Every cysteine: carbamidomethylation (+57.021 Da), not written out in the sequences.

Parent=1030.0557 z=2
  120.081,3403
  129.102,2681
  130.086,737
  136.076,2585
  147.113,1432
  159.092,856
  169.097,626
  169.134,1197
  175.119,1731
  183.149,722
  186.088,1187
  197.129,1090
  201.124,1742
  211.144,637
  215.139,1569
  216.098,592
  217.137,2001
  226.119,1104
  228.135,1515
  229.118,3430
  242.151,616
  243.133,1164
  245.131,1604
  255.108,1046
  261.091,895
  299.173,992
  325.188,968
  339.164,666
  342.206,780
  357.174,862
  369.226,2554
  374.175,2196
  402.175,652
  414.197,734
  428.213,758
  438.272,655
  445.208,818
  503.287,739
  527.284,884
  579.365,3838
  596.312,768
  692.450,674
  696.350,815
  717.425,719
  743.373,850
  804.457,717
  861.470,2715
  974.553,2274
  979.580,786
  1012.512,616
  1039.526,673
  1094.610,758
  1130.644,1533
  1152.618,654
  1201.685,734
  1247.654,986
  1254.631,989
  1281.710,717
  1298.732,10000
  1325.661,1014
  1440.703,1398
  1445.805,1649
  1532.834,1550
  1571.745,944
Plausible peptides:
1) VEINASFPAGVIGSTIENLK, 0.99
Mods: none
Molecular formula: C92H151N23O30
Calculated mass: 2058.0997 Da
Intensity explained: 61%
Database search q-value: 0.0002
Observed mass: 2058.097 Da
Residues the ladder does not order: V1-E2, N4-A5, G10-V11, T15-I16, E17-L19
Ions assigned:
y1 147.113
y4 503.287
y6 717.425
y7 804.457
y8 861.470
y9 974.553
y11 1130.644
y12 1201.685
y13 1298.732
y14 1445.805
y15 1532.834
b2 229.118
b3 342.206
b5 527.284
y1-H2O 129.102
y1-NH3 130.086
y13-NH3 1281.710
b6-H2O 596.312
b7-H2O 743.373
b14-NH3 1325.661
a2 201.124
PA internal 169.097
NA internal 186.088
TI-H2O internal 197.129
TI internal 215.139
PAG internal 226.119
IN internal 228.135
EI internal 243.133
FP internal 245.131
INA internal 299.173
PAGV internal 325.188
EINA internal 428.213
PAGVI internal 438.272
Imm-F 120.081

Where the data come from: Digested with trypsin. The instrument in this experiment was Q Exactive HF; ions were fragmented by HCD.